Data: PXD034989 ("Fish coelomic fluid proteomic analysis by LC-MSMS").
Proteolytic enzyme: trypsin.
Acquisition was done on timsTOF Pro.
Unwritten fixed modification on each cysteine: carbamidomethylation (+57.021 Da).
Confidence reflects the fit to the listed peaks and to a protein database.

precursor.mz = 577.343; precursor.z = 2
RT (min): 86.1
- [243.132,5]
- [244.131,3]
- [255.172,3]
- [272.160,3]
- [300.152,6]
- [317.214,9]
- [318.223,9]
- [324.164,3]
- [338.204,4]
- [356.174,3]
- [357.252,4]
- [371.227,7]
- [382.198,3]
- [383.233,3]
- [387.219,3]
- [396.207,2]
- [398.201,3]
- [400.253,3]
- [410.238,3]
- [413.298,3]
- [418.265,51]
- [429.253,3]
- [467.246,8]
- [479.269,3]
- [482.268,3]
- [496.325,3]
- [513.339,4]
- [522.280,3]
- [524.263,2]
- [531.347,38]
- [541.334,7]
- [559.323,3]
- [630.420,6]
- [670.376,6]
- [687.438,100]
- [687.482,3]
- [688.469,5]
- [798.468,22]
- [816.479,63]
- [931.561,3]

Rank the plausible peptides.
1. (pyro)-QIIEGVITGLK [high, 99%]

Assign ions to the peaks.
317.214 -> y3 | 418.265 -> y4 | 531.347 -> y5 | 630.420 -> y6 | 687.438 -> y7 | 816.479 -> y8 | 338.204 -> b3 | 467.246 -> b4 | 524.263 -> b5 | 400.253 -> y4-H2O | 513.339 -> y5-H2O | 798.468 -> y8-H2O | 243.132 -> int(IE) | 272.160 -> int(ITG) | 300.152 -> int(IEG) | 371.227 -> int(GVIT)

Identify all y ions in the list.
y3, y4, y5, y6, y7 and y8.

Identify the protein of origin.
Apolipoprotein B-100 isoform X1 (apobb.1, A0A1S3M8X5, Salmo salar), residues 2439 to 2449 (not unique: other genes encoding it, 1).